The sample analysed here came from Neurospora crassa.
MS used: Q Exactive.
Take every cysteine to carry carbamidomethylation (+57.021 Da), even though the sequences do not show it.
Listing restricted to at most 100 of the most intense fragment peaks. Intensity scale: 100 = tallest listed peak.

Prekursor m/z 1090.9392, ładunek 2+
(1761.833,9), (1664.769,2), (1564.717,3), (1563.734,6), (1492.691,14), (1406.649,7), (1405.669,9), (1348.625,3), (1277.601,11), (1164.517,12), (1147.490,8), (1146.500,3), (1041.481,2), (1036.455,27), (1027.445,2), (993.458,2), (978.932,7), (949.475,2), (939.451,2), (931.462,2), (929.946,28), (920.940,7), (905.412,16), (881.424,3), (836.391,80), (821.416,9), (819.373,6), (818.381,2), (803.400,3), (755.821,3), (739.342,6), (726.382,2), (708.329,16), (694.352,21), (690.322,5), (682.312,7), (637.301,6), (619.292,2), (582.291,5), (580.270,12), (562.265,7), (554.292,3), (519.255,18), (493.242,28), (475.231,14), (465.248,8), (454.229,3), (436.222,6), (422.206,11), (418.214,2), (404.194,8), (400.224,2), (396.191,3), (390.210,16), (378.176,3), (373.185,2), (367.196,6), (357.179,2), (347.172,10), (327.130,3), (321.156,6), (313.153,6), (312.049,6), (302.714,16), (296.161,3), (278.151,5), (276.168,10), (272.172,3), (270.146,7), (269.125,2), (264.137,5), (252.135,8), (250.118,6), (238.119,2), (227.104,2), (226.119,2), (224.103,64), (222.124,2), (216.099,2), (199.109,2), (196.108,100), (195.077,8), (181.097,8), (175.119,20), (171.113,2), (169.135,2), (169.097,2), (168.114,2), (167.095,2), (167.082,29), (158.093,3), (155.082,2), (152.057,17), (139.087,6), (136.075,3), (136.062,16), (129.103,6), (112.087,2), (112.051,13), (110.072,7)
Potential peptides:
* GS[Phospho]PPTASGALQMS[Phospho]PGYENTR (confidence 99%)
PTMs: phosphorylation on S2 and phosphorylation on S13; Molecular formula: C84H135N25O37P2S; Theoretical neutral mass: 2179.8647 Da; Observed mass: 2179.864 Da
Annotation: {"y1 +R": 175.119, "y2 +T": 276.168, "y3 +N": 390.210, "y4 +E": 519.255, "y5 +Y": 682.312, "y6 +G": 739.342, "y7 +P": 836.391, "y18(2+)": 978.932, "y1-NH3": 158.093, "y3-NH3": 373.185, "y7-H2O": 818.381, "y7-NH3": 819.373, "y8-H3PO4": 905.412, "y9-H3PO4": 1036.455, "y10-H3PO4": 1164.517, "y11-H3PO4": 1277.601, "y12-H3PO4": 1348.625, "y13-H3PO4": 1405.669, "y14-H3PO4": 1492.691, "y15-H3PO4": 1563.734, "y16-H3PO4": 1664.769, "y17-H3PO4": 1761.833, "y17-H3PO4(2+)": 881.424, "y18-H3PO4(2+)": 929.946, "b3-H3PO4": 224.103, "b4-H3PO4": 321.156, "b5-H3PO4": 422.206, "b6-H3PO4": 493.242, "b7-H3PO4": 580.270, "b8-H3PO4": 637.301, "b9-H3PO4": 708.329, "b10-H3PO4": 821.416, "b11-H3PO4": 949.475, "int(PG)": 155.082, "int(PT-CO)": 171.113, "int(PT-H2O)": 181.097, "int(PT)": 199.109, "int(NT)": 216.099, "int(PTA-H2O)": 252.135, "int(PTA)": 270.146, "int(PPT-H2O)": 278.151, "int(PPT)": 296.161, "int(PTAS)": 357.179, "int(PPTA)": 367.196, "int(PPTAS)": 454.229, "immonium R-NH3": 112.087, "immonium Y": 136.075, "y13-H3PO4 isotope": 1406.649, "y15-H3PO4 isotope": 1564.717}